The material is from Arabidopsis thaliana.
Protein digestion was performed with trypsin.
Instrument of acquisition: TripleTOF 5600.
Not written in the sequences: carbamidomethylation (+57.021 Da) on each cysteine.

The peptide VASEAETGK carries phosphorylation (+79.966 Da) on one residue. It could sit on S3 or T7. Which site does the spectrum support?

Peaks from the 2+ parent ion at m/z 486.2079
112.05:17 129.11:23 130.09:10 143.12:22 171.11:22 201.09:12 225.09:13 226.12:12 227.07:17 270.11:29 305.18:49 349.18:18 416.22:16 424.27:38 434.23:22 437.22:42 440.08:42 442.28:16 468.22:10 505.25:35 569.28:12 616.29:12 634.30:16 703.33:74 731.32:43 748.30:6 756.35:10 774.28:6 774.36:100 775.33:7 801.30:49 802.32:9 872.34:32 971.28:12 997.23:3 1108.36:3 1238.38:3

The assignment to S3 agrees with y3 at 305.18, y4 at 434.23 and y5 at 505.25, while the assignment to T7 does not. The modified site is S3, giving VAS[Phospho]EAETGK.

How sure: 99%
Assigned peaks: {"305.18": "y3 +TGK", "434.23": "y4 +E", "505.25": "y5 +A", "634.30": "y6 +E", "801.30": "y7 +S[Phospho]", "872.34": "y8 +A", "171.11": "b2 +VA", "416.22": "y4-H2O", "616.29": "y6-H2O", "703.33": "y7-H3PO4", "774.36": "y8-H3PO4", "143.12": "a2", "437.22": "precursor-H3PO4++"}